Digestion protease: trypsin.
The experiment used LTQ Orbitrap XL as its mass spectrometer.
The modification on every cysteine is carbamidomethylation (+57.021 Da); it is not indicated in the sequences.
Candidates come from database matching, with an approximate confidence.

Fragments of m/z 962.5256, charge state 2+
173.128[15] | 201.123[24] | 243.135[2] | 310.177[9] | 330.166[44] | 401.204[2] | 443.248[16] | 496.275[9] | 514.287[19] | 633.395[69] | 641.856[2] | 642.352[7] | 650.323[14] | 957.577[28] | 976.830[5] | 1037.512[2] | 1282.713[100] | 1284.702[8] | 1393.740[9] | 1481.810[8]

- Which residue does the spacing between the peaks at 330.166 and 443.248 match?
  The two peaks differ by 113.082; this matches leucine or isoleucine (L/I), residue mass 113.084.

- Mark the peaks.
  {"y2": 310.177, "y5": 633.395, "y8": 957.577, "y11": 1282.713, "y11^2+": 641.856, "y13": 1481.810, "b2": 201.123, "b3": 330.166, "b4": 443.248, "b5": 514.287, "b6": 642.352, "y12-NH3": 1393.740, "b5-H2O": 496.275, "a2": 173.128, "internal LE": 243.135, "internal PNNPQV": 650.323}

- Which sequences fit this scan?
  {"SLELAQPNNPQVPLLYK": "high"}

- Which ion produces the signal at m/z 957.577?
  m/z 957.577: y8, the last 8 residues (PQVPLLYK), charge 1+.